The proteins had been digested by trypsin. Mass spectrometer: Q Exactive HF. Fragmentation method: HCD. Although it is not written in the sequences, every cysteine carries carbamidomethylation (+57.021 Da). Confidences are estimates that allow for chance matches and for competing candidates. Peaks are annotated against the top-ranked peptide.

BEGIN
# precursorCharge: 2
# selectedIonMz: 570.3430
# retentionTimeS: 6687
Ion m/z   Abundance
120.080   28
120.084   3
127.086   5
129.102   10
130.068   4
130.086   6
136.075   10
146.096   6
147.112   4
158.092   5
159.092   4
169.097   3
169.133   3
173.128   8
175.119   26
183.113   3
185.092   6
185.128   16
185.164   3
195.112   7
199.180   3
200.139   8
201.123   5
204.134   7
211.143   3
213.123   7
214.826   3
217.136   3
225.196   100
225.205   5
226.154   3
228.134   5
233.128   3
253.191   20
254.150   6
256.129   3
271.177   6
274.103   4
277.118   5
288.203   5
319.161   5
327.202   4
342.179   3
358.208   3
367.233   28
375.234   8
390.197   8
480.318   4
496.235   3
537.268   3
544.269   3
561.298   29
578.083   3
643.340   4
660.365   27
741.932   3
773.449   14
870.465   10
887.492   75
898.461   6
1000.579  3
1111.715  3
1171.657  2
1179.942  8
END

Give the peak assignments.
{"y1 +R": 175.12, "y2 +L": 288.20, "y3 +S": 375.23, "y5 +GE": 561.30, "y6 +V": 660.37, "y7 +L": 773.45, "y8 +N": 887.49, "y9 +I": 1000.58, "b2 +[Delta:H(2)C(2)]-LI": 253.19, "b3 +N": 367.23, "b4 +L": 480.32, "y1-NH3": 158.09, "y2-NH3": 271.18, "y3-NH3": 358.21, "y5-NH3": 544.27, "y6-NH3": 643.34, "y8-NH3": 870.47, "a2": 225.20, "internal-SL-CO": 173.13, "internal-SL-H2O": 183.11, "internal-IN-CO": 200.14, "internal-SL": 201.12, "internal-IN": 228.13, "internal-GES": 274.10, "internal-NLV": 327.20}

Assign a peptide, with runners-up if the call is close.
[Delta:H(2)C(2)]-LINLVGESLR (85%) or other (15%)

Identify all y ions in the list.
y1, y2, y3, y5, y6, y7, y8 and y9.

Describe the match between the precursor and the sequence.
The error is +0.4 ppm, given a calculated m/z of 570.3428.